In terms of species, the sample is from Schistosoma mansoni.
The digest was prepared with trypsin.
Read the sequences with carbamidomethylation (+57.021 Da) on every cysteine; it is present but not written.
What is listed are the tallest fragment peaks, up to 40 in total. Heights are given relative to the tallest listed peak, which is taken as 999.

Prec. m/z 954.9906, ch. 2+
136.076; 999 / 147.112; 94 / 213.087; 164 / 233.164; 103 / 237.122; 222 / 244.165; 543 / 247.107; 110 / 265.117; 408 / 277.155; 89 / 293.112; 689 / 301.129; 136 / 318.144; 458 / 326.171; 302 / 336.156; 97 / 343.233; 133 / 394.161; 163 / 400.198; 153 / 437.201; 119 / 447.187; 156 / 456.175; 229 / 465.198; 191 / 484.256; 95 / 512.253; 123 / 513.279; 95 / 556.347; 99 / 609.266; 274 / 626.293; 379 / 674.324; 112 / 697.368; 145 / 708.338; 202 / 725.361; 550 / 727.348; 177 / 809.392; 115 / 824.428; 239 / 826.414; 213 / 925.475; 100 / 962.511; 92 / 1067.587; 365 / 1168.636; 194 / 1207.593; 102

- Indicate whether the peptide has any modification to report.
  No, there is none to report.

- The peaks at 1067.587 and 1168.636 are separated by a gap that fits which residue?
  Observed difference: 101.049. Matching residue: threonine (T). Residue mass: 101.048.

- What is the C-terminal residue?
  Lysine, written K.

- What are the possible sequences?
  #1 ATYEYLTPDLWNVVPK (99%)

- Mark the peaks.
  Imm-Y 136.08
y(1) 147.11
y(2) 244.17
b(3)-H2O 318.14
int(PDL) 326.17
b(3) 336.16
y(3) 343.23
int(TYE) 394.16
int(WNV) 400.20
a(4) 437.20
b(4)-H2O 447.19
int(YEY) 456.18
b(4) 465.20
int(PDLW) 512.25
int(LWNV) 513.28
y(5) 556.35
int(PDLWN) 626.29
int(PDLWNV) 725.36
y(9) 1067.59
y(10) 1168.64

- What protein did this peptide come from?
  Small ribosomal subunit protein uS5 (G4VH46), residues 227 to 242.

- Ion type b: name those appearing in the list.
  b3 and b4.

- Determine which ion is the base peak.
  The ion observed at m/z 136.076 is Imm-Y. It represents the immonium ion of tyrosine.

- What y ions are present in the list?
  y1, y2, y3, y5, y9 and y10.